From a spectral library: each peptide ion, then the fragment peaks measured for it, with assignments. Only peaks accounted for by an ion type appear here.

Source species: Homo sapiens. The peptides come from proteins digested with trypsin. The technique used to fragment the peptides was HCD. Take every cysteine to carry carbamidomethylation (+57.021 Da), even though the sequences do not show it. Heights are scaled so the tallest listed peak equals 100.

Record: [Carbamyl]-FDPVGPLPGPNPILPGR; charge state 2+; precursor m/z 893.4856
<pre>
#1 197.128 / 6% "int(PV)"
#2 211.144 / 3% "int(PL)"
#3 254.149 / 15% "int(PVG)"
#4 268.165 / 4% "int(GPL)"
#5 306.108 / 4% "b2"
#6 324.227 / 3% "int(PIL)"
#7 329.192 / 100% "y3"
#8 366.176 / 7% "int(PGPN)"
#9 369.175 / 5% "int(DPVG)"
#10 403.160 / 13% "b3"
#11 442.277 / 17% "y4"
#12 464.286 / 14% "int(PVGPL)"
#13 474.234 / 4% "a4"
#14 502.228 / 6% "b4"
#15 509.295 / 41% "y10^2"
#16 559.247 / 10% "b5"
#17 576.312 / 8% "int(PLPGPN)"
#18 614.365 / 6% "y12^2"
#19 642.873 / 16% "y13^2"
#20 652.412 / 12% "y6"
#21 740.933 / 43% "y15^2"
#22 798.447 / 6% "y16^2"
#23 863.510 / 8% "y8"
#24 920.531 / 8% "y9"
#25 1017.582 / 98% "y10"
#26 1227.717 / 27% "y12"
#27 1284.740 / 30% "y13"
#28 1383.809 / 3% "y14"
</pre>
Certainty: 99%

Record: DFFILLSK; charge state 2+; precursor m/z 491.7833
<pre>
#1 120.081 / 32% "Imm-F"
#2 129.102 / 4% "y1-18"
#3 130.086 / 2% "y1-17"
#4 147.112 / 5% "y1"
#5 199.180 / 4% "int(IL-28)"
#6 201.123 / 1% "int(LS)"
#7 216.134 / 4% "y2-18"
#8 227.175 / 7% "int(IL)"
#9 233.164 / 10% "int(FI-28)"
#10 234.144 / 21% "y2"
#11 235.107 / 100% "a2"
#12 245.091 / 2% "b2-18"
#13 261.159 / 16% "int(FI)"
#14 263.102 / 20% "b2"
#15 267.148 / 2% "int(FF-28)"
#16 295.143 / 1% "int(FF)"
#17 314.206 / 2% "int(LLS)"
#18 329.219 / 3% "y3-18"
#19 340.258 / 2% "int(ILL)"
#20 347.228 / 19% "y3"
#21 374.242 / 17% "int(FIL)"
#22 410.170 / 6% "b3"
#23 442.302 / 1% "y4-18"
#24 460.311 / 23% "y4"
#25 487.327 / 2% "int(FILL)"
#26 523.254 / 1% "b4"
#27 573.395 / 21% "y5"
#28 720.463 / 35% "y6"
</pre>
Certainty: 98%

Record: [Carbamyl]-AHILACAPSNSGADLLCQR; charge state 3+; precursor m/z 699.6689
<pre>
#1 185.092 / 11% "int(PS)"
#2 252.108 / 53% "b2"
#3 281.124 / 14% "int(PSN-18)"
#4 299.134 / 17% "int(PSN)"
#5 303.177 / 16% "y2"
#6 365.192 / 67% "b3"
#7 386.163 / 16% "int(PSNS)"
#8 463.207 / 82% "y3"
#9 478.275 / 55% "b4"
#10 549.314 / 65% "b5"
#11 576.291 / 77% "y4"
#12 583.273 / 14% "b11^2"
#13 650.309 / 12% "y12-18^2"
#14 650.801 / 24% "y12-17^2"
#15 659.313 / 33% "y12^2"
#16 689.373 / 100% "y5"
#17 709.343 / 58% "b6"
#18 780.380 / 84% "b7"
#19 804.402 / 86% "y6"
#20 875.441 / 38% "y7"
#21 932.458 / 81% "y8"
#22 1019.493 / 48% "y9"
#23 1133.531 / 24% "y10"
#24 1203.547 / 11% "y11-17"
#25 1220.566 / 18% "y11"
#26 1300.590 / 14% "y12-17"
#27 1317.619 / 17% "y12"
</pre>
Certainty: 99%

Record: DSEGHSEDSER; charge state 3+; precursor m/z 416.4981
<pre>
#1 102.055 / 14% "Imm-E"
#2 110.072 / 35% "Imm-H"
#3 158.092 / 8% "y1-17"
#4 175.072 / 43% "a2"
#5 175.119 / 100% "y1"
#6 185.056 / 5% "b2-18"
#7 195.088 / 24% "int(GH)"
#8 203.067 / 14% "b2"
#9 286.152 / 6% "y2-18"
#10 304.161 / 7% "y2"
#11 306.120 / 5% "int(EGH-18)"
#12 324.131 / 7% "int(EGH)"
#13 391.194 / 48% "y3"
#14 421.177 / 8% "y7-18^2"
#15 430.182 / 18% "y7^2"
#16 449.687 / 14% "y8-18^2"
#17 458.691 / 24% "y8^2"
#18 506.223 / 25% "y4"
#19 514.209 / 32% "y9-18^2"
#20 523.213 / 7% "y9^2"
#21 566.729 / 6% "y10^2"
#22 635.264 / 23% "y5"
#23 722.294 / 79% "y6"
</pre>
Certainty: 99%